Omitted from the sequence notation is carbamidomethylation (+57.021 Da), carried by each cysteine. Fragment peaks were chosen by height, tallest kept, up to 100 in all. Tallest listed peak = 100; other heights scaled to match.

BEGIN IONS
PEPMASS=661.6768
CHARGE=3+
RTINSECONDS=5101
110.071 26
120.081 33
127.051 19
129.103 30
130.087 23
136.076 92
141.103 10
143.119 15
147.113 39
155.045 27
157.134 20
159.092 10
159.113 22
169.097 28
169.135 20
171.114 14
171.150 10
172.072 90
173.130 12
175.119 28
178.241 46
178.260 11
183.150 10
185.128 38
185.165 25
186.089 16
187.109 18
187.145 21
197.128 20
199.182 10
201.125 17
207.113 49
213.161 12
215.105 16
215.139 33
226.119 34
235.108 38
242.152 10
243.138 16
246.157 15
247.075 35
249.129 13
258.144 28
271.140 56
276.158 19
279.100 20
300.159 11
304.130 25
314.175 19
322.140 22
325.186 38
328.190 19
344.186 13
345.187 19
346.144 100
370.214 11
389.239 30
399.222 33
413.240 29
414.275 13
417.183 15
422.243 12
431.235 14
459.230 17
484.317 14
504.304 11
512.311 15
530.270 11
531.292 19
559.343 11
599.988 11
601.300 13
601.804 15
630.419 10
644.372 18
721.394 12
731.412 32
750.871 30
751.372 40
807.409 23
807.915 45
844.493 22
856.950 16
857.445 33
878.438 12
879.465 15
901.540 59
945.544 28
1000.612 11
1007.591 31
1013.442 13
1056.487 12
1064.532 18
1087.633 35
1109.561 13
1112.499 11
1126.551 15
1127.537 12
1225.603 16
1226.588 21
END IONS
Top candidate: GNVVLGIEHNDFEAVLEK (near certain, 99%)
Calculated monoisotopic mass: 1982.0109 Da
Error: -1.2 ppm
Share of listed intensity explained: 27%
Bonds covered: 10 of 17
Measured neutral mass: 1982.009 Da
Order taken from the database: G1-N2, G6-E8, N10-E13, A14-V15
Matched peaks: y1 (147.11) | y2 (276.16) | y3 (389.24) | y5 (559.34) | y9 (1064.53) | y10(2+) (601.30) | y13(2+) (750.87) | y14(2+) (807.41) | y15(2+) (856.95) | b2 (172.07) | b3 (271.14) | b4 (370.21) | y1-H2O (129.10) | y1-NH3 (130.09) | y2-H2O (258.14) | b2-NH3 (155.05) | internal LGIE (413.24) | H immonium (110.07) | F immonium (120.08) | y10(2+) iso1 (601.80) | y13(2+) iso1 (751.37) | y15(2+) iso1 (857.45)

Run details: Taxonomy: Moorella thermoacetica ATCC 39073. The sample: strain: ATCC 39073. Proteins were subjected to digestion with trypsin. Instrument: Orbitrap Fusion Lumos, HCD.